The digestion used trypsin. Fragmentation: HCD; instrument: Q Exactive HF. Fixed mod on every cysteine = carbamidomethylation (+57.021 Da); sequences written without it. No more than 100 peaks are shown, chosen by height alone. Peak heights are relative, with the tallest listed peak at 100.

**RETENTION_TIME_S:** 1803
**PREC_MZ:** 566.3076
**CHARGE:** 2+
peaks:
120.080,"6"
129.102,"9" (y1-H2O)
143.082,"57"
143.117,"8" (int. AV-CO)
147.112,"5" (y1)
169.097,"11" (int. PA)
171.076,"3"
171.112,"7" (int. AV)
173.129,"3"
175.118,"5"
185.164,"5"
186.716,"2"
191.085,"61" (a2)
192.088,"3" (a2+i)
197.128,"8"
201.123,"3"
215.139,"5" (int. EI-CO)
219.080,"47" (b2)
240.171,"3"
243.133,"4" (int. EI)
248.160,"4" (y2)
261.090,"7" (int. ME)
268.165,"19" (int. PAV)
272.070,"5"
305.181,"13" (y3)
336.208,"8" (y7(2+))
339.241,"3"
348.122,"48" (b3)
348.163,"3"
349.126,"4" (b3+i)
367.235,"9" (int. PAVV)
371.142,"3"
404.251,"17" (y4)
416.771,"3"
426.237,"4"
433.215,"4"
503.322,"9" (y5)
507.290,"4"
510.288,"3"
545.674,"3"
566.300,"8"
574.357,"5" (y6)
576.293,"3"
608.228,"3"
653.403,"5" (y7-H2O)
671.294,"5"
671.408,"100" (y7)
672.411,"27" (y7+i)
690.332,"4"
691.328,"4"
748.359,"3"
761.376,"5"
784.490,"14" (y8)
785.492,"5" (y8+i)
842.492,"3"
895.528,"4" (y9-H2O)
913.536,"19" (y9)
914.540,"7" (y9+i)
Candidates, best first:
1. SMEIPAVVGTK: 0.99
PTMs: none; Molecular formula: C49H86N12O16S; Precursor mass error: +0.1 ppm; Intensity explained: 74%; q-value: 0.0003